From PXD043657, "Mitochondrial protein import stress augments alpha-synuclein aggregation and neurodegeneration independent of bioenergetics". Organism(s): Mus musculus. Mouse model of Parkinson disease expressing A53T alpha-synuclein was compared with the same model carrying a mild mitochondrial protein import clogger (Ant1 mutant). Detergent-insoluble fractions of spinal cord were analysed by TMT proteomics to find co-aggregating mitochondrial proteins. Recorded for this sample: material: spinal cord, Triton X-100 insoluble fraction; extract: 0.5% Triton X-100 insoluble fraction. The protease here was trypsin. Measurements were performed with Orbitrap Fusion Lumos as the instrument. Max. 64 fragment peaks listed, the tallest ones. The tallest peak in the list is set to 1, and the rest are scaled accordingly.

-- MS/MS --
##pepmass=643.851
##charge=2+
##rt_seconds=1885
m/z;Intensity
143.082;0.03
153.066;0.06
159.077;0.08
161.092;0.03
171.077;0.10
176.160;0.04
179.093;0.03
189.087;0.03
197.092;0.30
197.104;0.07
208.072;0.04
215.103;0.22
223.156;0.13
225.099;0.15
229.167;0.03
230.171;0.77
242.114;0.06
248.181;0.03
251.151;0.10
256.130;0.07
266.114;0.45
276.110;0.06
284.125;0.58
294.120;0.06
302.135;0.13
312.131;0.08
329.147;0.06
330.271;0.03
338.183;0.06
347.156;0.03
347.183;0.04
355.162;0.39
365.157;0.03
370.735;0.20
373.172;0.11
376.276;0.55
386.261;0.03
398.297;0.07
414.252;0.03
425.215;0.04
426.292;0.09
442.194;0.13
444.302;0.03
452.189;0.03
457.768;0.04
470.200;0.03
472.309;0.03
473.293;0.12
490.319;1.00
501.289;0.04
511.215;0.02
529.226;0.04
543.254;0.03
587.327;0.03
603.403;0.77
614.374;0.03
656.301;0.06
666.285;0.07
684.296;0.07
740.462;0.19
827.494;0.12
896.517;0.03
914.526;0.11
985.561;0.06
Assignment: (ac)-ATSASSHLNK(tmt)
P(correct): 99%
Alternatives: -
Molecular formula: C51[13C]4H92N15[15N]O19 | Theoretical neutral mass: 1285.6829 Da | Share of listed intensity explained: 80% | Cleavages seen: 9 of 9 | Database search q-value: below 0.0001 | From protein: Glutamine synthetase (Glul, P15105) | Species: Mus musculus | Neutral mass: 1285.687 Da
Annotation: 159.077 int SA; 161.092 int TS-28; 171.077 int TS-18; 189.087 int TS; 197.092 b2-18; 197.104 int SH-28; 215.103 b2; 223.156 int HL-28; 225.099 int SH; 230.171 tag ion; 251.151 int HL; 284.125 b3-18; 294.120 int SSH-18; 302.135 b3; 312.131 int SSH; 338.183 int SHL; 347.156 int TSAS; 355.162 b4-18; 373.172 b4; 376.276 y1; 414.252 y5^2; 425.215 int SSHL; 442.194 b5-18; 457.768 y6^2; 472.309 y2-18; 473.293 y2-17; 490.319 y2; 529.226 b6-18; 587.327 y9^2; 603.403 y3; 656.301 a7; 666.285 b7-18; 684.296 b7; 740.462 y4; 827.494 y5; 896.517 y6-18; 914.526 y6; 985.561 y7